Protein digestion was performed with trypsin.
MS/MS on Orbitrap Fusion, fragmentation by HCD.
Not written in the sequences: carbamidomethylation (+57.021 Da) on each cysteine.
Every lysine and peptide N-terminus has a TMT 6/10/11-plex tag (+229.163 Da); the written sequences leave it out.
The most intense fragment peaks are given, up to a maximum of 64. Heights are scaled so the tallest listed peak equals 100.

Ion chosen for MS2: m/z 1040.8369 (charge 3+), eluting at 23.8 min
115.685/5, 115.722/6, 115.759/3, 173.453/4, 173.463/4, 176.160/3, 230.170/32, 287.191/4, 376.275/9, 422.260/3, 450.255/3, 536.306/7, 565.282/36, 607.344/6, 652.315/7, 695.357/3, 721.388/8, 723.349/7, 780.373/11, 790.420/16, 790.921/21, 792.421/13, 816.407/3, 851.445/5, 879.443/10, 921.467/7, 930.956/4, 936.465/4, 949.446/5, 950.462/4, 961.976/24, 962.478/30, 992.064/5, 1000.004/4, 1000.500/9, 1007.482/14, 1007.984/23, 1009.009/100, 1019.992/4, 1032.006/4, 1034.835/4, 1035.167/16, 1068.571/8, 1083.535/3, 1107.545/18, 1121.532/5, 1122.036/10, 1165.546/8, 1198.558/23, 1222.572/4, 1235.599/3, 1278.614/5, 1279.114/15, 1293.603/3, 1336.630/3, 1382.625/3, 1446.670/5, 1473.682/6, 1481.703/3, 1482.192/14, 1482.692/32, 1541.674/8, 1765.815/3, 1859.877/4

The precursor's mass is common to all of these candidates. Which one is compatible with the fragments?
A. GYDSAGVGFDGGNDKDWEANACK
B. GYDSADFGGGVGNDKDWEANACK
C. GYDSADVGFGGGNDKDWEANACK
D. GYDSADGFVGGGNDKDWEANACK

A; GYDSAGVGFDGGNDKDWEANACK.

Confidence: 99%
Annotated peaks: 565.282 b3; 230.170 intact tag; 962.478 y13++ iso1; 961.976 y13++; 1007.984 b16++ iso1; 1198.558 b10; 790.921 y9++ iso1; 1107.545 y7; 790.420 y9++; 1035.167 parent-NH3+++; 1007.482 b16++; 792.421 y5; 780.373 b6; 1122.036 y16++ iso1; 879.443 b7; 376.275 y1; 1541.674 b14; 721.388 y4; 921.467 y6; 536.306 y2; 652.315 b4; 723.349 b5; 607.344 y3; 1121.532 y16++; 1278.614 y20++; 851.445 a7; 1222.572 y8; 1034.835 parent-H2O+++; 936.465 b8; 287.191 b1; 450.255 b2; 695.357 a5; 422.260 a2; 1083.535 b9